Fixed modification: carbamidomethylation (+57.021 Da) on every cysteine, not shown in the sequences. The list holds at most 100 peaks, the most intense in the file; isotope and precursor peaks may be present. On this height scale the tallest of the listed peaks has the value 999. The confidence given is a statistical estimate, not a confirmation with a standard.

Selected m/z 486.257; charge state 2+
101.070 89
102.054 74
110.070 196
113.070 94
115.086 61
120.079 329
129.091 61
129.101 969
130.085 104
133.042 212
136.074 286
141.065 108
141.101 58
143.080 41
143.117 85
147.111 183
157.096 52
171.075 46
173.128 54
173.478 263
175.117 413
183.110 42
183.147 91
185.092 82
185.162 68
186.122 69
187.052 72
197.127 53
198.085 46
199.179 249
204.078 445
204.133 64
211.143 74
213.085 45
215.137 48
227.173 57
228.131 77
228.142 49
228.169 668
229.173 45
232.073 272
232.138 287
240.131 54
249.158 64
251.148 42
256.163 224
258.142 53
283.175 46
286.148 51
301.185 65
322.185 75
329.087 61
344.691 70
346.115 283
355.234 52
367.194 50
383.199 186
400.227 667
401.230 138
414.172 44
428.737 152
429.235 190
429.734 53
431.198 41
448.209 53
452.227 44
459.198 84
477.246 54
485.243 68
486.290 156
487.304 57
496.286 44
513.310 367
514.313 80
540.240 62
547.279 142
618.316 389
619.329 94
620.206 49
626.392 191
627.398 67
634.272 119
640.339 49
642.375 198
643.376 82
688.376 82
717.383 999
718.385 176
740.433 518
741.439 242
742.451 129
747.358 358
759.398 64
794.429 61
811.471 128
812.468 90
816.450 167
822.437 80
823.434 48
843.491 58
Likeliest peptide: CANLLPQR
Confidence: very high
PTMs: only the fixed ones
Elemental formula: C40H70N14O12S
Monoisotopic mass: 970.5018 Da
Explained intensity: 31%
Backbone bonds with an ion: 6 of 7
Protein: Fibrillin-1 (ROHU_027527, A0A498M6Z5)
Residues the ladder does not order: P6-Q7
Annotated peaks: [(101.070, "immonium Q"), (133.042, "a1"), (175.117, "y1"), (204.078, "a2"), (232.073, "b2"), (286.148, "y2-NH3"), (329.087, "b3-NH3"), (346.115, "b3"), (383.199, "y3-NH3"), (400.227, "y3"), (401.230, "y3 M+1"), (459.198, "b4"), (477.246, "prec-H2O^2+"), (496.286, "y4-NH3"), (513.310, "y4"), (514.313, "y4 M+1"), (626.392, "y5"), (627.398, "y5 M+1"), (740.433, "y6"), (741.439, "y6 M+1"), (811.471, "y7"), (812.468, "y7 M+1")]

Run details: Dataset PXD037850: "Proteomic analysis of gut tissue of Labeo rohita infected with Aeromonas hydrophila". Origin (species): Labeo rohita. Conditions of this sample: material: intestine tissue; treatment: vehicle (PBS injection); time: 48 hours post infection. Digested with trypsin. Spectra were recorded on Orbitrap Fusion using HCD fragmentation.